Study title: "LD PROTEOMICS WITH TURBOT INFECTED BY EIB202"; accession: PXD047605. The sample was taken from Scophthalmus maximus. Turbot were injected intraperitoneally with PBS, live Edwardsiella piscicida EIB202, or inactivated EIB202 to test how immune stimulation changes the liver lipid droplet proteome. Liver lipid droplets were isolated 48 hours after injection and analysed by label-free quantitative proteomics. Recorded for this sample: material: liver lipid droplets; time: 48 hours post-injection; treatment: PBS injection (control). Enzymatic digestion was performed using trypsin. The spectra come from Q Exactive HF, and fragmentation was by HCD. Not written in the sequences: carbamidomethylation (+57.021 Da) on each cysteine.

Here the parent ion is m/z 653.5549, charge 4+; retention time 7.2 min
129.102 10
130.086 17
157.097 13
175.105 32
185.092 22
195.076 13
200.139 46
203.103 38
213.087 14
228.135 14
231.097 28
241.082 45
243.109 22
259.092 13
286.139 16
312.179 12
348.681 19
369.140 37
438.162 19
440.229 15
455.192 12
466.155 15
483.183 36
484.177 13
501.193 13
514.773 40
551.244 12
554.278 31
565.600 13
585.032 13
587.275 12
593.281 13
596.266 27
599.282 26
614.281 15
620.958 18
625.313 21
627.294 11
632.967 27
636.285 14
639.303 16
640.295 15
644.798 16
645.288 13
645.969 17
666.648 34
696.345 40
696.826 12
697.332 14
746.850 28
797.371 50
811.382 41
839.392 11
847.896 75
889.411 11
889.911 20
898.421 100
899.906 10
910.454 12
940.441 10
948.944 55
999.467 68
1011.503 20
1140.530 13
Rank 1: EEQNITTTTTTNHETVDAANQHR - 99%
Mass error: -0.0 ppm
Explained intensity: 71%
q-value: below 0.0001
Source protein: Putative nuclear GTPase SLIP-GC-like (LOC118288793, A0A2U9CWQ2)
Residues: 61-83
Species: Scophthalmus maximus
Order not fixed by the main ion series: Q3-N4, T11-N12, N20-Q21, H22-R23
Annotated peaks:
  312.179 y2 +HR
  554.278 y4 +NQ
  625.313 y5 +A
  348.681 y6^2 +A
  811.382 y7 +D
  910.454 y8 +V
  1011.503 y9 +T
  1140.530 y10 +E
  639.303 y11^2 +H
  746.850 y13^2 +TN
  797.371 y14^2 +T
  847.896 y15^2 +T
  565.600 y15^3
  898.421 y16^2 +T
  599.282 y16^3
  948.944 y17^2 +T
  632.967 y17^3
  999.467 y18^2 +T
  666.648 y18^3
  259.092 b2 +EE
  501.193 b4 +QN
  614.281 b5 +I
  839.392 y15-NH3^2
  889.411 y16-H2O^2
  889.911 y16-NH3^2
  940.441 y17-NH3^2
  241.082 b2-H2O
  369.140 b3-H2O
  483.183 b4-H2O
  596.266 b5-H2O
  231.097 a2
  185.092 int(TT-H2O)
  200.139 int(NI-CO)
  203.103 int(TT)
  228.135 int(NI)
  243.109 int(QN)
  286.139 int(VDA)